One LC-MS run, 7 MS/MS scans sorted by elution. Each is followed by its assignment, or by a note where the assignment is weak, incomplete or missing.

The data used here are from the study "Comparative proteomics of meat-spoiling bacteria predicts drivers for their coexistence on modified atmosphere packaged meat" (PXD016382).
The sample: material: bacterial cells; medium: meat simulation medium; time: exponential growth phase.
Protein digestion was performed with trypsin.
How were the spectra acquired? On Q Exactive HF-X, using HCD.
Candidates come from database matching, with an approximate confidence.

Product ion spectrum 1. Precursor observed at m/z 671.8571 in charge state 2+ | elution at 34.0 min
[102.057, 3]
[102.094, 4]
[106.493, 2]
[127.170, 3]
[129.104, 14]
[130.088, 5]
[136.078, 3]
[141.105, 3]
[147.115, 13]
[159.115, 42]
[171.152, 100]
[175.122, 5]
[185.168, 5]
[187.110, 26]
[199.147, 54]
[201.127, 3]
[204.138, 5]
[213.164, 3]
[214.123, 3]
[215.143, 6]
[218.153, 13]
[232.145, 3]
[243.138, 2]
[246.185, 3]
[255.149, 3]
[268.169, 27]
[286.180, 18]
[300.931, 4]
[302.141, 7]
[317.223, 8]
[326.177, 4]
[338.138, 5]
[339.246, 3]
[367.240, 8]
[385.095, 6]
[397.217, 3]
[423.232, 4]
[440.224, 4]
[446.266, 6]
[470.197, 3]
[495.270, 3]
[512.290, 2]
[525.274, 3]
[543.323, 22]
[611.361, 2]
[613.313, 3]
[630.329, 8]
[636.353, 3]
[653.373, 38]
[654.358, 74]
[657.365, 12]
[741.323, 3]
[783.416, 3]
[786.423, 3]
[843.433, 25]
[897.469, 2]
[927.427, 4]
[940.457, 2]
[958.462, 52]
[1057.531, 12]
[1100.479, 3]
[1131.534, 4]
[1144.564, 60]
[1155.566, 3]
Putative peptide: VVSVN[Deamidated]GENPEVAK
Confidence in the match: 0.99
Fragment assignments: 102.057 (immonium E), 129.104 (y1-18), 130.088 (y1-17), 147.115 (y1), 159.115 (internal VS-28), 171.152 (a2), 187.110 (internal VS), 199.147 (b2), 201.127 (y2-17), 218.153 (y2), 268.169 (b3-18), 286.180 (b3), 302.141 (internal SVN[Deamidated]), 317.223 (y3), 326.177 (internal PEV), 367.240 (b4-18), 397.217 (internal PEVA), 446.266 (y4), 470.197 (internal ENPE), 543.323 (y5), 613.313 (y12-18^2), 657.365 (y6), 843.433 (y8), 940.457 (y9-18), 958.462 (y9), 1057.531 (y10), 1144.564 (y11)

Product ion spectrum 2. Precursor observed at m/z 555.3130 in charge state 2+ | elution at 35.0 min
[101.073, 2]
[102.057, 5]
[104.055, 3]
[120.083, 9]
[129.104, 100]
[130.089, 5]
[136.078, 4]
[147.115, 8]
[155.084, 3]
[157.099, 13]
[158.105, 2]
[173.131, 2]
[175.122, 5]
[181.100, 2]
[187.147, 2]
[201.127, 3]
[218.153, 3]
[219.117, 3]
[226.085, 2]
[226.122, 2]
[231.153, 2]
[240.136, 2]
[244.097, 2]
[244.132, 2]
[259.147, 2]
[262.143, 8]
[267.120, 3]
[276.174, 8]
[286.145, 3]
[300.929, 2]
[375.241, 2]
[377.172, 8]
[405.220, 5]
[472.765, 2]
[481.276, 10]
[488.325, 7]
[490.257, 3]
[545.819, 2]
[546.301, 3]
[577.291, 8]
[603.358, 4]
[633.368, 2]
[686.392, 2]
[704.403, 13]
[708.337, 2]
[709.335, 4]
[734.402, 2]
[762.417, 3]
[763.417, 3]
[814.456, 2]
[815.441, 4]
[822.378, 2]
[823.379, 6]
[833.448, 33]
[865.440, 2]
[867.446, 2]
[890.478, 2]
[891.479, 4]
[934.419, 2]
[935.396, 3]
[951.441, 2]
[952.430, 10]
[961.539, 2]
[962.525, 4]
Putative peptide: FKETDLTVR with an M+1 precursor
Confidence in the match: 0.99
Fragment assignments: 102.057 (immonium E), 120.083 (immonium F), 175.122 (y1), 259.147 (b2-17), 276.174 (b2), 375.241 (y3), 405.220 (b3), 472.765 (y8-17^2), 481.276 (y8^2), 488.325 (y4), 546.301 (prec-17^2), 603.358 (y5), 686.392 (y6-18), 704.403 (y6), 815.441 (y7-18), 833.448 (y7), 961.539 (y8)

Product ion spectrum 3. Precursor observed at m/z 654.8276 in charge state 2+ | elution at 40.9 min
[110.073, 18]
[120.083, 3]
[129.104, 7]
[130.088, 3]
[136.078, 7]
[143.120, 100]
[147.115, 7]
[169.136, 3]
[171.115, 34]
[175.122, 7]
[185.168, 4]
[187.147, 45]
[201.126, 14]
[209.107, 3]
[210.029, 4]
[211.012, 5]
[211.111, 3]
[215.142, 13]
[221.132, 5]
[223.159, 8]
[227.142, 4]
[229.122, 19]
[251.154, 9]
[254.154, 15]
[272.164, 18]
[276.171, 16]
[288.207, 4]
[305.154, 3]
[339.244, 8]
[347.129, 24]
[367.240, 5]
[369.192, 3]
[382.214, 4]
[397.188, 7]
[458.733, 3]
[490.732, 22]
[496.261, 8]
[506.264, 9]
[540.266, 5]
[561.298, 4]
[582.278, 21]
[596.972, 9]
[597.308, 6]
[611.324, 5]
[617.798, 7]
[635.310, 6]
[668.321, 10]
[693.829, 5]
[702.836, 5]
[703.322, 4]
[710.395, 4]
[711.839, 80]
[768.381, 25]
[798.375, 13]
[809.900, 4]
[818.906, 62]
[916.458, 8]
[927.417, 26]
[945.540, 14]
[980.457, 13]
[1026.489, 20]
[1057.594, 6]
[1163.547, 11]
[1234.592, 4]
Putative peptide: EVVPM[Oxidation]VETMEK with an M+1 precursor
Confidence in the match: 0.20
Could also be: EVVPMVETM[Oxidation]EK with an M+1 precursor, probability 0.15; another sequence or form, probability 0.65
Fragment assignments (first sequence): 129.104 (y1-18), 130.088 (y1-17), 147.115 (y1), 201.126 (a2), 211.111 (b2-18), 229.122 (b2), 458.733 (y8-64^2), 490.732 (y8^2), 540.266 (y9^2), 916.458 (y8-64), 980.457 (y8)

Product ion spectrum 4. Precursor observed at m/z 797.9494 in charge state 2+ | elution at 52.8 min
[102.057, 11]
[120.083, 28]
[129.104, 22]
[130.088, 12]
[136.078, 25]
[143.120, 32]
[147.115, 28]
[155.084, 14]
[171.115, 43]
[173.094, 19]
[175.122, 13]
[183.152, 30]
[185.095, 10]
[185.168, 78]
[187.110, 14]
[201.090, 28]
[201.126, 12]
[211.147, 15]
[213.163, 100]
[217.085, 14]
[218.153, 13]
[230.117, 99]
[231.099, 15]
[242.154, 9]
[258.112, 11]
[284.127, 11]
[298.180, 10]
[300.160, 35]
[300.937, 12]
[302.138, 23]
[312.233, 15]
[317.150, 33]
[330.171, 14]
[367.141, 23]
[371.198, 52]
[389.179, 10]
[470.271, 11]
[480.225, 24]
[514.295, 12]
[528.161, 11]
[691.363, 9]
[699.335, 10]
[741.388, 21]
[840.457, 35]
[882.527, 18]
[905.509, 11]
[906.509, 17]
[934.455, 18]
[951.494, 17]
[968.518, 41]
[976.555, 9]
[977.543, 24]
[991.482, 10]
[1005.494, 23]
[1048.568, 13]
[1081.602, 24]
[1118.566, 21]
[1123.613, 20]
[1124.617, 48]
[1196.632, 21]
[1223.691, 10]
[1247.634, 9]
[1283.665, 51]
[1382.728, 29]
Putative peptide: LVVSDIQVN[Ammonia-loss]EGPTLK
Confidence in the match: 0.65
Could also be: another sequence or form, probability 0.35
Fragment assignments: 102.057 (immonium E), 129.104 (y1-18), 130.088 (y1-17), 147.115 (y1), 185.168 (a2), 213.163 (b2), 284.127 (internal EGP), 302.138 (internal VSD), 312.233 (b3), 371.198 (y7^2), 514.295 (b5), 741.388 (y7), 840.457 (y8), 951.494 (y9-17), 968.518 (y9), 1081.602 (y10), 1196.632 (y11), 1283.665 (y12), 1382.728 (y13)

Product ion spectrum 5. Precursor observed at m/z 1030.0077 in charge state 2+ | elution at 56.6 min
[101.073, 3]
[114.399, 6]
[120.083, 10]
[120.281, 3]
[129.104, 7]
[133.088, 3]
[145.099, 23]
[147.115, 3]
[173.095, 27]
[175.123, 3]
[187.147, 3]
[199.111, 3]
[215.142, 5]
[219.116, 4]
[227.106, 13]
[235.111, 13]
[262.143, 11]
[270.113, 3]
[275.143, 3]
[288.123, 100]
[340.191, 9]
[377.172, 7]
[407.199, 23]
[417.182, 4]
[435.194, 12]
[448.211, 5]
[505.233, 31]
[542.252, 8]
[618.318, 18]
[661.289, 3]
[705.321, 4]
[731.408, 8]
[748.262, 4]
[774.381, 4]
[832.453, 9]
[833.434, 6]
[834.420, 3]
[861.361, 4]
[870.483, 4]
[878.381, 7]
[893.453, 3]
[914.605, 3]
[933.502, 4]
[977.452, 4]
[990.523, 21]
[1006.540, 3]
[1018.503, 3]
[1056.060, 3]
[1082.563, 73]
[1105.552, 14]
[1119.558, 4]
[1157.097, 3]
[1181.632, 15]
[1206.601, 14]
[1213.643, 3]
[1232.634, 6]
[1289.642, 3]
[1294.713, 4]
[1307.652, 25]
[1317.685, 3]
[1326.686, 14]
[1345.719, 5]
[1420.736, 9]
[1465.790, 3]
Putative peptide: AFMDEGNLVPDEVTN[Ammonia-loss]GIVR
Confidence in the match: 0.35
Could also be: another sequence or form, probability 0.65
Fragment assignments: 120.083 (immonium F), 175.123 (y1), 219.116 (b2), 748.262 (b7-17), 861.361 (b8-17), 870.483 (y8), 878.381 (b8), 977.452 (b9), 1082.563 (y10), 1181.632 (y11), 1294.713 (y12), 1465.790 (y14)

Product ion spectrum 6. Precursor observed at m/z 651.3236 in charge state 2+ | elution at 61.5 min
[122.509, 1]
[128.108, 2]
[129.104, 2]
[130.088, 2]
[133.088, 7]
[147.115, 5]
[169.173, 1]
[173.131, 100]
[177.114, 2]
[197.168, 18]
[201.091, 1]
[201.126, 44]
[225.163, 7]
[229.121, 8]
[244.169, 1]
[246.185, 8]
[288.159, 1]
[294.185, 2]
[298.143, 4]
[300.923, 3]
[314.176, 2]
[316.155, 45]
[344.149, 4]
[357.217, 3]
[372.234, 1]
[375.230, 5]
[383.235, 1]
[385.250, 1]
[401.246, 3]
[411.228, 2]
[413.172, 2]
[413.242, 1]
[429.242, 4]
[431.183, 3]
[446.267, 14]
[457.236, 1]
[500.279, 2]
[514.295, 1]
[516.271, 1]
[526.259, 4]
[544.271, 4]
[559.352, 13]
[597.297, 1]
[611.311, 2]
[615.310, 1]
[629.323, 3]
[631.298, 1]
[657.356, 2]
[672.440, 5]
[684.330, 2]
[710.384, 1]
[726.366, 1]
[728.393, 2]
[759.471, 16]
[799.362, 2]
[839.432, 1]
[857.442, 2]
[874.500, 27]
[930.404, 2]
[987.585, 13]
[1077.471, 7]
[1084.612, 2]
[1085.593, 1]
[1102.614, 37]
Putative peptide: SEQPMANPADLK with an M+1 precursor
Confidence in the match: 0.45
Could also be: another sequence or form, probability 0.55
Fragment assignments: 129.104 (y1-18), 130.088 (y1-17), 147.115 (y1), 357.217 (y3-18), 375.230 (y3), 429.242 (y4-17), 446.267 (y4), 657.356 (y6), 710.384 (y7-18), 728.393 (y7)

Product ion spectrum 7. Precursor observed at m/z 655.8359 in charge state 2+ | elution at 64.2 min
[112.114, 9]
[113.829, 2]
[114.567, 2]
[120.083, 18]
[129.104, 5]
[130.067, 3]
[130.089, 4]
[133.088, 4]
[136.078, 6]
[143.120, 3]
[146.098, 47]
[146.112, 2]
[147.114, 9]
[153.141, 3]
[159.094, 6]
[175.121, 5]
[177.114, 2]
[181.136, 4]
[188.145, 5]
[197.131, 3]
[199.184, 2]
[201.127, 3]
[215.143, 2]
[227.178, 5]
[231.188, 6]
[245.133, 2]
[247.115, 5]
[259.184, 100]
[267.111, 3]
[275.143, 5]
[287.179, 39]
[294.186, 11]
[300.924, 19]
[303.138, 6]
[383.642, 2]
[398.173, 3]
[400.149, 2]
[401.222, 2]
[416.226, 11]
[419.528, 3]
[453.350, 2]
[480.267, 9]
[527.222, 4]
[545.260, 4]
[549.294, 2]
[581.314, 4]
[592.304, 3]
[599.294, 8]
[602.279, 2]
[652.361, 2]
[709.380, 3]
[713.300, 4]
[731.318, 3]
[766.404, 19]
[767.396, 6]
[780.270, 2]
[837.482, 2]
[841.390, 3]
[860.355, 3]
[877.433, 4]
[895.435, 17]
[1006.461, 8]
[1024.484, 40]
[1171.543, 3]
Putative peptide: [Delta:H(2)C(2)]-IFEEGGATWFK
Confidence in the match: 0.75
Could also be: another sequence or form, probability 0.25
Fragment assignments: 112.114 (a1), 120.083 (immonium F), 129.104 (y1-18), 130.089 (y1-17), 147.114 (y1), 159.094 (immonium W), 259.184 (a2), 287.179 (b2), 294.186 (y2), 416.226 (b3), 480.267 (y3), 545.260 (b4), 581.314 (y4), 602.279 (b5), 652.361 (y5), 709.380 (y6), 766.404 (y7), 877.433 (y8-18), 895.435 (y8), 1006.461 (y9-18), 1024.484 (y9), 1171.543 (y10)